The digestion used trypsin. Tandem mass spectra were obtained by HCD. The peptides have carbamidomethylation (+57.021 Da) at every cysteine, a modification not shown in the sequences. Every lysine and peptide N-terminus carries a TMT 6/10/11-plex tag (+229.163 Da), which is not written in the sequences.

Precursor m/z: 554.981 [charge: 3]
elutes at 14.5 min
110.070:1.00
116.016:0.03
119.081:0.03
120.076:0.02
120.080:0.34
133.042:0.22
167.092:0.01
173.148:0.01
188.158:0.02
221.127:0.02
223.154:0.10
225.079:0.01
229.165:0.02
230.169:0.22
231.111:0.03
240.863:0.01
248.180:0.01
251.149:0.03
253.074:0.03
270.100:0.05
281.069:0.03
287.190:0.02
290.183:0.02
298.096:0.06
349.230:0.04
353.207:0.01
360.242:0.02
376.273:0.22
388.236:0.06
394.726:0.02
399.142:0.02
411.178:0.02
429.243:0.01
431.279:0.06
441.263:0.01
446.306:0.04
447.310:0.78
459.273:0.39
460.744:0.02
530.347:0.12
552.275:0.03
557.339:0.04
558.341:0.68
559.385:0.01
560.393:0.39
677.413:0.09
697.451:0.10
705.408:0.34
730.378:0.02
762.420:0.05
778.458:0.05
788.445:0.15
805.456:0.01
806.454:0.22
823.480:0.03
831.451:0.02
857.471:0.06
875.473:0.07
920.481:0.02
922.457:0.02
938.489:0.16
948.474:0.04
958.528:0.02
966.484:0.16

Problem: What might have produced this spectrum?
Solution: GTAVFTCHIAK
ID confidence: very high, 99%

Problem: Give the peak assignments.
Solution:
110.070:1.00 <imm. H>
116.016:0.03 <none>
119.081:0.03 <none>
120.076:0.02 <none>
120.080:0.34 <imm. F>
133.042:0.22 <imm. C(cam)>
167.092:0.01 <none>
173.148:0.01 <none>
188.158:0.02 <none>
221.127:0.02 <none>
223.154:0.10 <int. HI-CO>
225.079:0.01 <none>
229.165:0.02 <none>
230.169:0.22 <intact tag>
231.111:0.03 <none>
240.863:0.01 <none>
248.180:0.01 <none>
251.149:0.03 <int. HI>
253.074:0.03 <none>
270.100:0.05 <int. CH-CO>
281.069:0.03 <none>
287.190:0.02 <b_1>
290.183:0.02 <none>
298.096:0.06 <int. CH>
349.230:0.04 <y_4++>
353.207:0.01 <none>
360.242:0.02 <a_2>
376.273:0.22 <y_1>
388.236:0.06 <b_2>
394.726:0.02 <none>
399.142:0.02 <int. TCH>
411.178:0.02 <int. CHI>
429.243:0.01 <y_5++>
431.279:0.06 <a_3>
441.263:0.01 <b_3-H2O>
446.306:0.04 <none>
447.310:0.78 <y_2>
459.273:0.39 <b_3>
460.744:0.02 <none>
530.347:0.12 <a_4>
552.275:0.03 <b_8++>
557.339:0.04 <none>
558.341:0.68 <b_4>
559.385:0.01 <none>
560.393:0.39 <y_3>
677.413:0.09 <a_5>
697.451:0.10 <y_4>
705.408:0.34 <b_5>
730.378:0.02 <none>
762.420:0.05 <none>
778.458:0.05 <a_6>
788.445:0.15 <b_6-H2O>
805.456:0.01 <none>
806.454:0.22 <b_6>
823.480:0.03 <none>
831.451:0.02 <none>
857.471:0.06 <none>
875.473:0.07 <none>
920.481:0.02 <none>
922.457:0.02 <none>
938.489:0.16 <a_7>
948.474:0.04 <b_7-H2O>
958.528:0.02 <y_6>
966.484:0.16 <b_7>

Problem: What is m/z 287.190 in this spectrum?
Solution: The signal at m/z 287.190 is annotated b_1: the first residue (G), charge 1+.

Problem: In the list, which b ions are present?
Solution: b1, b2, b3, b4, b5, b6, b7 and b8.

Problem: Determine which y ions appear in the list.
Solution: y1, y2, y3, y4, y5 and y6.